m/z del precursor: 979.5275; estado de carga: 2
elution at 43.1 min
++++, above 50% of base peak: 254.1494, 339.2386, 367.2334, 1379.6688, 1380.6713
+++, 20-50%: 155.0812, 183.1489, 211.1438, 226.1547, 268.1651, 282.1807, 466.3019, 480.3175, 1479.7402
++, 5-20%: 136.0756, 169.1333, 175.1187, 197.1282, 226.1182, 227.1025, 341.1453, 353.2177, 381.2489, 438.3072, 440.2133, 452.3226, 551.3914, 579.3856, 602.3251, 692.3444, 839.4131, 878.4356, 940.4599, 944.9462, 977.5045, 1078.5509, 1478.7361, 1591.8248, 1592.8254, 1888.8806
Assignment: LPGVIVPENVTFTSDLEK [90%]
Modifications: none
Molecular formula: C89H144N20O29
Monoisotopic mass: 1957.0408 Da
Precursor mass error: -0.2 ppm
Matched intensity: 75%
Cleavages seen: 8 of 17
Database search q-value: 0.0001
Protein: Glycerol-3-phosphate dehydrogenase [NAD(P)+] (gpsA, A3DE75)
Assigned peaks: 692.3444 -> y6+ | 839.4131 -> y7+ | 940.4599 -> y8+ | 1379.6688 -> y12+ | 1478.7361 -> y13+ | 1591.8248 -> y14+ | 211.1438 -> b2+ | 268.1651 -> b3+ | 367.2334 -> b4+ | 480.3175 -> b5+ | 579.3856 -> b6+ | 183.1489 -> a2+ | 339.2386 -> a4+ | 452.3226 -> a5+ | 551.3914 -> a6+ | 254.1494 -> int. PGV | 341.1453 -> int. PEN | 440.2133 -> int. VPEN | 466.3019 -> int. PGVIV | 1380.6713 -> y12+ isotope | 1479.7402 -> y13+ isotope | 1592.8254 -> y14+ isotope

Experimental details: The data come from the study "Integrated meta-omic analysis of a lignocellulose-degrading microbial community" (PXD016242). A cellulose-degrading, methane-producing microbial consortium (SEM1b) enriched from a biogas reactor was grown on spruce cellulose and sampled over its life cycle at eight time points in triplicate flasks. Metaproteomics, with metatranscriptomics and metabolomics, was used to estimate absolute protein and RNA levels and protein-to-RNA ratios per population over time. Sample details: organism: SEM1b microbial consortium (Ruminiclostridium thermocellum, Coprothermobacter proteolyticus, Methanothermobacter thermautotrophicus and others); material: cells from culture; medium: spruce cellulose medium; time: 13 h. The sample was digested using trypsin. Fragment spectra were generated by HCD and measured on Q Exactive.